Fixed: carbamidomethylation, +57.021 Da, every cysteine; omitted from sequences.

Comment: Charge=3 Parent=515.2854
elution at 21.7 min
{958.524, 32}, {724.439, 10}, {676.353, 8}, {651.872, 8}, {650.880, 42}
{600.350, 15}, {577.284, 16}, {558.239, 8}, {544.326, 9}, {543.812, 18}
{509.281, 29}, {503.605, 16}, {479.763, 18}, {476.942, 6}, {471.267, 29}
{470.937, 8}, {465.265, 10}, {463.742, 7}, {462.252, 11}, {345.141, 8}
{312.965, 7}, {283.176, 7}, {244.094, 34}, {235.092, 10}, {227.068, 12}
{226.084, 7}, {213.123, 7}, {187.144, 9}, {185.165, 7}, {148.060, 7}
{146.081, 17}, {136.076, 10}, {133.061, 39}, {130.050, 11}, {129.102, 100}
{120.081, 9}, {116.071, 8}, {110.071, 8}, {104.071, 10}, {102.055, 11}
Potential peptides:
1. DQTLKPGKVDVKTD (prob. 99%)
PTMs: none; Theoretical neutral mass: 1542.8253 Da; Precursor error: +5.8 ppm; Matched intensity: 43%; Bonds covered: 9 of 13; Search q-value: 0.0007; Protein match: Melanoma-derived growth regulatory protein (MIA, Q16674); Protein positions: 111-124; Order not shown by the fragments: P6-K8, V11-K12, T13-D14
Fragment assignments:
- y(2), 235.092
- y(4), 462.252
- y(5), 577.284
- y(6), 676.353
- y(9), 958.524
- y(9)^2+, 479.763
- y(10)^2+, 543.812
- y(11)^2+, 600.350
- y(12)^2+, 650.880
- y(13)^3+, 476.942
- b(2), 244.094
- b(3), 345.141
- b(2)-H2O, 226.084
- b(2)-NH3, 227.068
- prec-H2O^3+, 509.281
- internal-KPG, 283.176

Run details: The biological source of the sample is Homo sapiens. Sample conditions: genotype: wild type. Was there a digestion step? No, the peptides were measured without protease treatment. Tandem mass spectra were obtained on Orbitrap Exploris 480.